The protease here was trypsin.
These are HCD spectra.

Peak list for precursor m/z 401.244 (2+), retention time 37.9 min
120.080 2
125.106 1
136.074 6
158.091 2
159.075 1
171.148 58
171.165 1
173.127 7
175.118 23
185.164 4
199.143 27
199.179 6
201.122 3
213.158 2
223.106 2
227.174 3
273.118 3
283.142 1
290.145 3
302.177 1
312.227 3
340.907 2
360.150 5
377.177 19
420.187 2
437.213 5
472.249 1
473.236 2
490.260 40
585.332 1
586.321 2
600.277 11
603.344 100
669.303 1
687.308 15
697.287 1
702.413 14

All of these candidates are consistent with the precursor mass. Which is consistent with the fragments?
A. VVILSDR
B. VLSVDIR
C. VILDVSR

Final answer: A, VVILSDR. Counting the matched b and y ions gives 9 for A, 3 for B and 3 for C.

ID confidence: 0.99
Labelled peaks:
y1-NH3: 158.09
a2: 171.15
internal LS-CO: 173.13
y1: 175.12
internal VI-CO: 185.16
b2: 199.14
internal IL-CO: 199.18
internal LS: 201.12
internal VI: 213.16
internal IL: 227.17
y2-NH3: 273.12
y2: 290.15
y5++: 302.18
b3: 312.23
y3-NH3: 360.15
y3: 377.18
y4-H2O: 472.25
y4-NH3: 473.24
y4: 490.26
y5-H2O: 585.33
y5-NH3: 586.32
y5: 603.34
y6: 702.41